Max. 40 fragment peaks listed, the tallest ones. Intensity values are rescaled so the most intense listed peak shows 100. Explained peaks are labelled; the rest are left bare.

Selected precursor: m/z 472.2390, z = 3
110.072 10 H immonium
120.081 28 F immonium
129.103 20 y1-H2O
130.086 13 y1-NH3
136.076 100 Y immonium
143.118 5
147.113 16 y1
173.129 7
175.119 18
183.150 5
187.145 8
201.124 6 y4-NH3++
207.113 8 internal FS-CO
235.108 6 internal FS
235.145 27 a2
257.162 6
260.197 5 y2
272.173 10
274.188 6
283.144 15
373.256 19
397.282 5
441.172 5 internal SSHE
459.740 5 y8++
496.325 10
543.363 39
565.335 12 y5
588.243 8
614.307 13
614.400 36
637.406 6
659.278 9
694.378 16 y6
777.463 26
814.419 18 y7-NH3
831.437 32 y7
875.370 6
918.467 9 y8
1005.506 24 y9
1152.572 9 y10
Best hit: VYFSSHEFASLK
How sure: almost certain
Close rivals: none in contention
Molecular formula: C67H95N15O19 | Monoisotopic mass: 1413.6929 Da | Precursor mass error: +1.6 ppm | Intensity explained: 59% | Bonds covered: 8 of 11 | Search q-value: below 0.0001 | Protein match: Uncharacterized protein (FUT82_10835, A0A0B7GUN6) | Protein positions: 99-110 | Residues whose order the peaks leave open: V1-Y2, F8-S10
Probable second peptide in the scan: GKQPILYAAVVVR, charge 3, m/z 471.96; its peaks: y1 175.119, y2 274.188, y3 373.256, y5 543.363, y6 614.400, b6 637.406, y7 777.463

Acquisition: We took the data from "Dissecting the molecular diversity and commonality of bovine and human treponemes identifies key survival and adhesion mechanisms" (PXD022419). Sample conditions: organism: Treponema phagedenis; material: cell pellet. Protease: trypsin. Instrument for these spectra: Q Exactive.